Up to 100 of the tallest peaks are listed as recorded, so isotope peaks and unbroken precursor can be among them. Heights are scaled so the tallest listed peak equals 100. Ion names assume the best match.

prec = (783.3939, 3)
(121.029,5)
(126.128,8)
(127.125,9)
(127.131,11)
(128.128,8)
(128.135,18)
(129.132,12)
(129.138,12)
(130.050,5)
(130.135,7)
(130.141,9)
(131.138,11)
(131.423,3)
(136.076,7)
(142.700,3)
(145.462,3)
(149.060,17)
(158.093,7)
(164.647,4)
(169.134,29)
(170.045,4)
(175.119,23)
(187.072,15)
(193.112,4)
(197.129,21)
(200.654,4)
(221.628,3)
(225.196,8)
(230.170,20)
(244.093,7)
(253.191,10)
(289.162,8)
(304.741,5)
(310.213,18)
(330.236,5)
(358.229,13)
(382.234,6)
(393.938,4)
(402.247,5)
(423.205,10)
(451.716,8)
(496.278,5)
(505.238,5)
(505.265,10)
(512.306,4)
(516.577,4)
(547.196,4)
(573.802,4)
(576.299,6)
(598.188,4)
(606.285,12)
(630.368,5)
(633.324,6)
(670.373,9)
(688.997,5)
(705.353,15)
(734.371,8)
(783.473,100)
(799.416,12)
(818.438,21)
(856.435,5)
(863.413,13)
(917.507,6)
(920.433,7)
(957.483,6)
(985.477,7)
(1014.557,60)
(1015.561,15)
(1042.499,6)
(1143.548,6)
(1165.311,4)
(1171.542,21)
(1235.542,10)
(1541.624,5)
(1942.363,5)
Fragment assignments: y1 +R at 175.12, y2 +N at 289.16, y4 +SE at 505.24, y5 +T at 606.29, y6 +V at 705.35, y7 +L at 818.44, y8 +V at 917.51, y9 +P at 1014.56, b1 +[TMT6plex]-Q at 358.23, b2 +M[Oxidation] at 505.27, b3 +A at 576.30, b4 +G at 633.32, b5 +T at 734.37, b6 +E at 863.41, b7 +G at 920.43, b10 +EGE at 1235.54, y1-NH3 at 158.09, b3-CH4SO at 512.31, b5-CH4SO at 670.37, b6-CH4SO at 799.42, b7-CH4SO at 856.44, b8-CH4SO at 985.48, b9-CH4SO at 1042.50, b10-CH4SO at 1171.54, a1 at 330.24, VP-CO internal at 169.13, EG internal at 187.07, VP internal at 197.13, EN internal at 244.09, PVL internal at 310.21, intact tag at 230.17, tag reporter at 126.13, tag reporter at 127.13, tag reporter at 127.13, tag reporter at 128.13, tag reporter at 128.14, tag reporter at 129.13, tag reporter at 129.14, tag reporter at 130.14, tag reporter at 130.14, tag reporter at 131.14, y9 isotope at 1015.56
Proposed sequence: [TMT6plex]-QM[Oxidation]AGTEGEGEVPVLVTSENR - confident
Mass error: +3.0 ppm
Share of listed intensity explained: 66%
Bonds covered: 16 of 19
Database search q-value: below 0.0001
Protein match: Ankyrin-2 (Ank2, Q8C8R3)
Species: Mus musculus
Neutral mass: 2347.160 Da
Order taken from the database: E8-E10, S17-E18

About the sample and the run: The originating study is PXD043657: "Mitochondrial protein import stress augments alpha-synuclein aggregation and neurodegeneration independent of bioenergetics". This one is from Mus musculus. The sample: material: spinal cord, Triton X-100 insoluble fraction; extract: 0.5% Triton X-100 insoluble fraction. Digest: trypsin. Source instrument: Orbitrap Fusion Lumos.